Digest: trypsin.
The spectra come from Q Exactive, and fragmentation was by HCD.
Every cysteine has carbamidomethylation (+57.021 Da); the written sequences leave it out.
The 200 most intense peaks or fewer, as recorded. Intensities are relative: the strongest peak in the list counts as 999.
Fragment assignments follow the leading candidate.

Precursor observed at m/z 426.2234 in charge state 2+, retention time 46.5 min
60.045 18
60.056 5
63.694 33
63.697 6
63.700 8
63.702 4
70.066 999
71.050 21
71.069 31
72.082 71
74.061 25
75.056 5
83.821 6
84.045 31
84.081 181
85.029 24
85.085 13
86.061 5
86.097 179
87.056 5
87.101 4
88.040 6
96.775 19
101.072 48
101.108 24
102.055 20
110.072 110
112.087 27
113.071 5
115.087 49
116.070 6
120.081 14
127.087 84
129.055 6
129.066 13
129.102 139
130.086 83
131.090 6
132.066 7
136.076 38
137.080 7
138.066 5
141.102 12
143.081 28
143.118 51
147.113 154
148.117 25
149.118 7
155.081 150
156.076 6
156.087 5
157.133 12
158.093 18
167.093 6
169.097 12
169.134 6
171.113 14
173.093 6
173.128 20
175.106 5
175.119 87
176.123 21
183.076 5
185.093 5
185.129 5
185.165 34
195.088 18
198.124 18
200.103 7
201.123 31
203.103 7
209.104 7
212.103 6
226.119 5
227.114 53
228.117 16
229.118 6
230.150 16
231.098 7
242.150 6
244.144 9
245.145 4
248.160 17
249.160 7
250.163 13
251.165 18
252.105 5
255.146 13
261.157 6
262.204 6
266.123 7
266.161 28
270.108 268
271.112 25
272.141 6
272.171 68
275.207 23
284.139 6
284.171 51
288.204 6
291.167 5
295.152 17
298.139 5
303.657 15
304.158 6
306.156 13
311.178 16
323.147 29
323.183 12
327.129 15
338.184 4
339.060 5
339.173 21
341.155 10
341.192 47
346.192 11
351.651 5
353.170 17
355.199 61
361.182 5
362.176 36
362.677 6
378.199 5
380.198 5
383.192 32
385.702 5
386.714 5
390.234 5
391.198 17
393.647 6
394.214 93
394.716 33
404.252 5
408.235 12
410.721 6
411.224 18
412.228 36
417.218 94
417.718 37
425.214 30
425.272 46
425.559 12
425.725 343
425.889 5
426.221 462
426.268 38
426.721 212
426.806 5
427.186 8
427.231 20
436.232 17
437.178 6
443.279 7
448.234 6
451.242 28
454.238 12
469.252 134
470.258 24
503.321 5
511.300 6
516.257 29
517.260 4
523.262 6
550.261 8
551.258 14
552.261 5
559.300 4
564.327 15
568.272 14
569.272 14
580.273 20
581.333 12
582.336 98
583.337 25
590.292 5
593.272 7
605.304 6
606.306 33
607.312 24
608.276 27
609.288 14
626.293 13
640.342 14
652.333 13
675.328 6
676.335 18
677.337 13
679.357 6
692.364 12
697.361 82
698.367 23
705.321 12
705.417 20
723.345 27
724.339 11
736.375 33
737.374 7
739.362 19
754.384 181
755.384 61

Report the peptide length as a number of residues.
Number of residues: 9.

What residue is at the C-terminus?
Lysine, i.e. K.

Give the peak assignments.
[(147.11, "y1+"), (284.17, "y2+"), (341.19, "y3+"), (412.23, "y4+"), (469.25, "y5+"), (582.34, "y6+"), (697.36, "y7+"), (754.38, "y8+"), (155.08, "b2+"), (270.11, "b3+"), (383.19, "b4+"), (568.27, "b7+"), (353.17, "b8++"), (129.10, "y1-H2O+"), (130.09, "y1-NH3+"), (266.16, "y2-H2O+"), (323.18, "y3-H2O+"), (679.36, "y7-H2O+"), (736.38, "y8-H2O+"), (550.26, "b7-H2O+"), (127.09, "a2+"), (355.20, "a4+"), (417.22, "p-H2O++"), (426.22, "p++"), (101.07, "int GA-CO"), (129.07, "int GA"), (143.12, "int LG-CO"), (167.09, "int GH-CO"), (171.11, "int LG"), (195.09, "int GH"), (201.12, "int DL-CO"), (229.12, "int DL"), (242.15, "int LGA"), (266.12, "int AGH"), (323.15, "int GAGH"), (70.07, "imm. P"), (84.08, "imm. K-NH3"), (86.10, "imm. L/I"), (88.04, "imm. D"), (101.11, "imm. K"), (110.07, "imm. H"), (71.07, "imm. P 13C"), (85.09, "imm. K-NH3 13C"), (87.10, "imm. L/I 13C"), (131.09, "y1-NH3+ 13C"), (148.12, "y1+ 13C"), (156.09, "b2+ 13C"), (271.11, "b3+ 13C"), (417.72, "p-H2O++ 13C"), (426.72, "p++ 13C"), (470.26, "y5+ 13C"), (583.34, "y6+ 13C"), (698.37, "y7+ 13C"), (737.37, "y8-H2O+ 13C"), (755.38, "y8+ 13C")]

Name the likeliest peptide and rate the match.
PGDLGAGHK
Posterior probability: 0.99